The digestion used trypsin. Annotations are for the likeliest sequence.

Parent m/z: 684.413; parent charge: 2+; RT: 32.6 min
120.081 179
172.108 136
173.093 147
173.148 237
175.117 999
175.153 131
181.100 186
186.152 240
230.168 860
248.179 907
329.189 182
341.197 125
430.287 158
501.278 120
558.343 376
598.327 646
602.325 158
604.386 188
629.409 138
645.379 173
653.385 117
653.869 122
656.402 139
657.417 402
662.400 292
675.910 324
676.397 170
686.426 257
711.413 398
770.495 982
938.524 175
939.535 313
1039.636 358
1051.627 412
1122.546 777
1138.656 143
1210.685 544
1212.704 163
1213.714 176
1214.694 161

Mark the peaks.
173.093: int. TA
175.117: y1
230.168: whole tag
329.189: y3
430.287: b2
501.278: y5
558.343: b3
598.327: y6
657.417: b4
675.910: prec-17^2
711.413: y7
770.495: b5
938.524: y9
1039.636: b8
1051.627: y10

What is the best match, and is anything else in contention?
[TMT6plex]-SIQVLPTAPGR
Reliability: 0.99

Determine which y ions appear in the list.
y1, y3, y5, y6, y7, y9 and y10.